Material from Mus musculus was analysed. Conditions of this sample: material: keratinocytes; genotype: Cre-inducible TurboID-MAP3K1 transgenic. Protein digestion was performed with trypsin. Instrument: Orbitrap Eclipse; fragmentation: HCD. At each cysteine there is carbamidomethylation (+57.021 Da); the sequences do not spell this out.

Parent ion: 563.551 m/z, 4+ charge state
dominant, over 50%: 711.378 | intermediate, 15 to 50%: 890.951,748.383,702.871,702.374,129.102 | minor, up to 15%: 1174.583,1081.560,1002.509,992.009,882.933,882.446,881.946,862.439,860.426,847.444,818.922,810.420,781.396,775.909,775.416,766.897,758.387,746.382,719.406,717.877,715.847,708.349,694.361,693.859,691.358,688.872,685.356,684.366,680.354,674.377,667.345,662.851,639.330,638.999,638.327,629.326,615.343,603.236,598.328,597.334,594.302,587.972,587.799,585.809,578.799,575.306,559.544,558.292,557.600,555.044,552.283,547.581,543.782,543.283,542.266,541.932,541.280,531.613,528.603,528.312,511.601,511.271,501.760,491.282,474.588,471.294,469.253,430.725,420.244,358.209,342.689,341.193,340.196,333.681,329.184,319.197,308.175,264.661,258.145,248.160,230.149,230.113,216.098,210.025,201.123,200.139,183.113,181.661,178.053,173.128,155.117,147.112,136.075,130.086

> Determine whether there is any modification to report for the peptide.
None.

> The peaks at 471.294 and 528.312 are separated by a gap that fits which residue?
Peak-to-peak difference 57.018; matches glycine (G), residue mass 57.021.

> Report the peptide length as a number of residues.
A total of 23 residues.

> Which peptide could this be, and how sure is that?
KAASLGSSQPSRPHVGEAATATK [confident]

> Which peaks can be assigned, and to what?
- y(1)-H2O, 129.102
- y(1)-NH3, 130.086
- y(1), 147.112
- internal-SL-CO, 173.128
- b(2)-NH3, 183.113
- b(2), 200.139
- internal-SL, 201.123
- internal-SQ, 216.098
- internal-AAS, 230.113
- y(2)-H2O, 230.149
- y(2), 248.160
- internal-SLG, 258.145
- b(6)++, 264.661
- b(7)++, 308.175
- y(3), 319.197
- internal-ASLG, 329.184
- b(4)-H2O, 340.196
- internal-PSR, 341.193
- b(8)-H2O++, 342.689
- b(4), 358.209
- y(4), 420.244
- internal-QPSR, 469.253
- b(5), 471.294
- y(14)+++, 474.588
- y(5), 491.282
- b(6), 528.312
- y(11)++, 541.280
- internal-PSRPH, 575.306
- b(12)++, 585.809
- y(18)+++, 594.302
- b(7)-H2O, 597.334
- b(7), 615.343
- y(13)++, 662.851
- a(8), 674.377
- b(8)-H2O, 684.366
- b(8)-NH3, 685.356
- y(7), 691.358
- b(14)-H2O++, 693.859
- b(14)-NH3++, 694.361
- b(8), 702.374
- b(14)++, 702.871
- y(14)++, 711.378
- y(8), 748.383
- y(15)-NH3++, 766.897
- y(15)++, 775.416
- y(16)-NH3++, 810.420
- y(16)++, 818.922
- y(9), 847.444
- y(17)++, 862.439
- y(18)-H2O++, 881.946
- y(18)-NH3++, 882.446
- y(18)++, 890.951
- b(21)++, 1002.509
- y(11), 1081.560

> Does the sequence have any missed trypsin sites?
Missed cleavages: 1; C-terminal to K1.